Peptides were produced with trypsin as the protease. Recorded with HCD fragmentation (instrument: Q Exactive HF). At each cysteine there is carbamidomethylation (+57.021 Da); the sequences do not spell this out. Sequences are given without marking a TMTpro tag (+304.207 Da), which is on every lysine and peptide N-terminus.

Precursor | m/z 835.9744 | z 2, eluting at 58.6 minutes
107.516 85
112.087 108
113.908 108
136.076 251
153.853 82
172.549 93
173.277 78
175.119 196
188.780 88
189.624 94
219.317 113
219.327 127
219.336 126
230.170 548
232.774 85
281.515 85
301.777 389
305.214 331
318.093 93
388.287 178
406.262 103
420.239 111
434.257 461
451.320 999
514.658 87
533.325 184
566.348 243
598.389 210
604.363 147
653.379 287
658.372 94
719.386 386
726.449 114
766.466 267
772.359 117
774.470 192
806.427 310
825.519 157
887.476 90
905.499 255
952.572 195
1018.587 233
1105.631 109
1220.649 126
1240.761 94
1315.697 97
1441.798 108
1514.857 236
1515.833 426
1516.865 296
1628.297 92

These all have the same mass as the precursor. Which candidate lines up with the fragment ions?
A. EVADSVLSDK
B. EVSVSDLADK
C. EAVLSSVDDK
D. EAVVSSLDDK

A
Ion matches (b and y): 13 for A, 5 for B, 5 for C and 5 for D.

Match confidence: secure, 99%
What each peak is:
305.214  tag ion
406.262  a1
434.257  b1
451.320  y1
533.325  b2
566.348  y2
604.363  b3
653.379  y3
719.386  b4
766.466  y4
806.427  b5
887.476  b6-H2O
905.499  b6
952.572  y6
1018.587  b7
1220.649  b9